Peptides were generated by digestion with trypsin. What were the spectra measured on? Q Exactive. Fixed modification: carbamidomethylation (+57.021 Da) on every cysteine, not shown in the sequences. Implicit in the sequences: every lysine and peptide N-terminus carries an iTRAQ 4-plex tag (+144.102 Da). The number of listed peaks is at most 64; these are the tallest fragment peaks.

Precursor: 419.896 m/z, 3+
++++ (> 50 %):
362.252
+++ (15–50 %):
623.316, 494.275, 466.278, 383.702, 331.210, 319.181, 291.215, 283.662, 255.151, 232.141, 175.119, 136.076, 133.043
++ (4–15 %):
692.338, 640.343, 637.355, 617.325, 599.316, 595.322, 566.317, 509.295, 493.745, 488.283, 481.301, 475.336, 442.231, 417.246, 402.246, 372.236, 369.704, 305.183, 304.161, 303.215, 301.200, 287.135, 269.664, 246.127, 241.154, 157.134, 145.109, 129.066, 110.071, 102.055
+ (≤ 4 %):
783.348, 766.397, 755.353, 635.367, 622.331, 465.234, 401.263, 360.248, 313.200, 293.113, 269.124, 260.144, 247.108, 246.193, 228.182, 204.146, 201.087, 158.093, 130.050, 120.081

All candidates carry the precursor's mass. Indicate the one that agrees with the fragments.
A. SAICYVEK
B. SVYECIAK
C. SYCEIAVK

Best fit: B
The b and y ions that match come to 2 for A, 9 for B and 2 for C.

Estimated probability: 99%
Annotation:
362.25: y(2)
291.22: y(1)
331.21: b(2)
494.28: b(3)
136.08: imm(Y)
623.32: b(4)
232.14: b(1)
466.28: a(3)
133.04: imm(C(cam))
102.06: imm(E)
475.34: y(3)
145.11: whole tag
303.22: a(2)
595.32: a(4)
783.35: b(5)
204.15: a(1)
313.20: b(2)-H2O
755.35: a(5)
635.37: y(4)
293.11: int YE